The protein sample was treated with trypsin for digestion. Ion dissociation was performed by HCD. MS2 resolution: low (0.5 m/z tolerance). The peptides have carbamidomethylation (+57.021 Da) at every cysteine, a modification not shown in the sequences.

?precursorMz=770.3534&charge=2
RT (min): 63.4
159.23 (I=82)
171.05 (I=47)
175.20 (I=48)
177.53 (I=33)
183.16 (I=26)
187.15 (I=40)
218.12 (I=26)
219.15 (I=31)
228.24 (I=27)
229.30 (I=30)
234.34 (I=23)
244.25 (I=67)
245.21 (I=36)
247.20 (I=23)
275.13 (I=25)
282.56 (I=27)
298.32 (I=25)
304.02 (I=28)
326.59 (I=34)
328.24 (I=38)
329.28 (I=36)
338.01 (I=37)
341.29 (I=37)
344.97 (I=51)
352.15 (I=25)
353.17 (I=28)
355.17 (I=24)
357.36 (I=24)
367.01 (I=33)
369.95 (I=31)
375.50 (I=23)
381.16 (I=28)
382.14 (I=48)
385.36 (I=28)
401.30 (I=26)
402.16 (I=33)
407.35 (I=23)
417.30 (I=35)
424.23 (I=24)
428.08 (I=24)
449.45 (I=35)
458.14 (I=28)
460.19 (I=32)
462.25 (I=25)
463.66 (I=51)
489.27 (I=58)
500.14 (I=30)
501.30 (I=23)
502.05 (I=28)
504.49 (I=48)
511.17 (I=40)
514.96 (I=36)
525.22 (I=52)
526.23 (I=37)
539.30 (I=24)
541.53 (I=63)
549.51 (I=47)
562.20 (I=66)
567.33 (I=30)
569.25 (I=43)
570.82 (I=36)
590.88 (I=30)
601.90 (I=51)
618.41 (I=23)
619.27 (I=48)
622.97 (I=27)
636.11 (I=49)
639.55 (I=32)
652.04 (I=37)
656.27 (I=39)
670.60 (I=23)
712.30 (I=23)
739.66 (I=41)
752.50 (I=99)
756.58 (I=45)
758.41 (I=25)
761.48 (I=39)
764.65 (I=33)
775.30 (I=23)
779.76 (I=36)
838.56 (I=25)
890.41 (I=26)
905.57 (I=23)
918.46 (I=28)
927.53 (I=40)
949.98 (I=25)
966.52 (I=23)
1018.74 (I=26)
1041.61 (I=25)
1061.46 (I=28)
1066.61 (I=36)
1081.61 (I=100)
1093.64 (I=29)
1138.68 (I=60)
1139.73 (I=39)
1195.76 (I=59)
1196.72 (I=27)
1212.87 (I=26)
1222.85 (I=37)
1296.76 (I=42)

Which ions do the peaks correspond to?
175.20 is y1+, 304.02 is y2+, 489.27 is y4+, 764.65 is y6+, 927.53 is y7+, 1081.61 is y9+, 541.53 is y9++, 1138.68 is y10+, 1195.76 is y11+, 1296.76 is y12+, 244.25 is b2+, 402.16 is b4+, 401.30 is y3-NH3+, 618.41 is y5-H2O+, 966.52 is y8-H2O+, 758.41 is b8-H2O+, 761.48 is parent-H2O++, 1139.73 is y10+ M+1, 1196.72 is y11+ M+1

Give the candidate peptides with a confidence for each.
WGTGGPGYQFANER
Certainty: 0.99

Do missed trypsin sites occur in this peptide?
No missed sites.

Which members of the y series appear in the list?
y1, y2, y4, y6, y7, y9, y10, y11 and y12.

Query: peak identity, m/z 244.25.
m/z: 244.25 | Ion: b2+ | Description: the first 2 residues (WG), charge 1+